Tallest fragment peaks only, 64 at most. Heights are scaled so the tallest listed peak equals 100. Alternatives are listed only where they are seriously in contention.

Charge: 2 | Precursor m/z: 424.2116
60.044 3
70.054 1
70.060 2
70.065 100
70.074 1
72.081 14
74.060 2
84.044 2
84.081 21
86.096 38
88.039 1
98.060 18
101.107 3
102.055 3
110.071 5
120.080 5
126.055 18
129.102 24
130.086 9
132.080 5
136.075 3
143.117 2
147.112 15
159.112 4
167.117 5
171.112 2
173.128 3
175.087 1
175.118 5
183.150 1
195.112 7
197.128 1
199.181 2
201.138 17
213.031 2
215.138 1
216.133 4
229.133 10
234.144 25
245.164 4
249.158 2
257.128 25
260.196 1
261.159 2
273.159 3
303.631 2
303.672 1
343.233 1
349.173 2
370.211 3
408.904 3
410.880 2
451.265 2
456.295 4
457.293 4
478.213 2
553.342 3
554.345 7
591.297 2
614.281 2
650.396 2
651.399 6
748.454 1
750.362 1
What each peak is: 147.112 (y(1) +K), 234.144 (y(2) +S), 349.173 (y(3) +D), 478.213 (y(4) +E), 273.159 (b(2) +SK[Carbamidomethyl]), 370.211 (b(3) +P), 614.281 (b(5) +ED), 129.102 (y(1)-18), 130.086 (y(1)-17), 216.133 (y(2)-18), 60.044 (a(1)), 245.164 (a(2)), 70.065 (Imm-P), 84.044 (Imm-E-18), 84.081 (Imm-K-17), 88.039 (Imm-D), 101.107 (Imm-K), 102.055 (Imm-E)
Interpretation: SK[Carbamidomethyl]PEDSK - moderate

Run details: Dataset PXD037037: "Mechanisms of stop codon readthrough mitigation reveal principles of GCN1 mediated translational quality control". Species in the dataset: Caenorhabditis elegans and Homo sapiens. The peptides come from proteins digested with trypsin. The instrument in this experiment was Q Exactive HF; ions were fragmented by HCD.